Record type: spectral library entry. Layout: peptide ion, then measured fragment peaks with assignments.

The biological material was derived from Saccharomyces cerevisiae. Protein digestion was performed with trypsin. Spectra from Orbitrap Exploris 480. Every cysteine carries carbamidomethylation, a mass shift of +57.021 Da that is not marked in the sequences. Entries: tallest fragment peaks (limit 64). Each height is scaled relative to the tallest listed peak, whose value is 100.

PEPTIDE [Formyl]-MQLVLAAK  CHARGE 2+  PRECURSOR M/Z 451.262
  101.071 (45) "Imm-Q"
  102.055 (13)
  102.068 (7)
  104.053 (59) "Imm-M"
  110.072 (26)
  119.654 (6)
  120.081 (16)
  124.081 (9)
  129.066 (14)
  129.102 (46) "y1-H2O"
  130.087 (24) "y1-NH3"
  133.086 (21)
  136.076 (9)
  139.087 (8)
  144.081 (9)
  147.113 (51) "y1"
  149.094 (7)
  160.043 (63) "b1"
  175.119 (26)
  177.069 (37)
  177.113 (7)
  185.166 (16) "int. LV-CO"
  197.129 (13)
  213.160 (33) "int. LV"
  218.150 (46) "y2"
  240.636 (8)
  245.128 (18)
  256.169 (6)
  260.106 (18) "a2"
  270.093 (30) "b2-H2O"
  271.174 (8)
  284.196 (6) "int. VLA"
  288.102 (76) "b2"
  289.187 (52) "y3"
  294.146 (15)
  326.243 (16) "int. LVL"
  343.208 (13)
  355.235 (10) "int. VLAA"
  362.738 (11)
  369.287 (8)
  383.178 (10) "b3-H2O"
  384.161 (7) "b3-NH3"
  401.184 (32) "b3"
  402.272 (54) "y4"
  437.277 (6)
  442.259 (19) "precursor-H2O++"
  480.266 (11)
  482.242 (11) "b4-H2O"
  500.257 (7) "b4"
  501.340 (85) "y5"
  508.309 (7)
  595.311 (21)
  596.304 (6)
  614.424 (100) "y6"
  666.371 (9) "b6-H2O"
  725.324 (13)
  725.459 (25) "y7-NH3"
  838.421 (10)
Chance of being right: 90%

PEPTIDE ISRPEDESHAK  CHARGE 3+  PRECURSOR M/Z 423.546
  102.055 (4) "Imm-E"
  110.071 (33) "Imm-H"
  126.765 (3)
  129.102 (13) "y1-H2O"
  130.087 (4) "y1-NH3"
  147.113 (10) "y1"
  152.303 (3)
  173.093 (4)
  173.129 (4) "a2"
  175.119 (4)
  185.093 (3)
  218.151 (10) "y2"
  225.097 (4) "int. SH"
  227.115 (7)
  244.139 (5) "int. SR"
  276.150 (3)
  355.210 (6) "y3"
  382.881 (4)
  442.241 (9) "y4"
  446.698 (5)
  455.703 (16)
  460.696 (6)
  469.703 (21)
  491.224 (3)
  502.318 (4)
  505.220 (10)
  514.229 (8)
  534.760 (5) "y9++"
  569.268 (10) "y10-H2O++"
  571.283 (3) "y5"
  573.352 (4)
  578.273 (100) "y10++"
  585.260 (12)
  673.393 (3)
  674.394 (4)
  686.312 (4) "y6"
  698.356 (5) "b6"
  714.307 (9)
  783.325 (6)
  801.339 (23)
  840.547 (3)
  912.412 (7) "y8"
  938.397 (7)
  1009.441 (6)
Chance of being right: 99%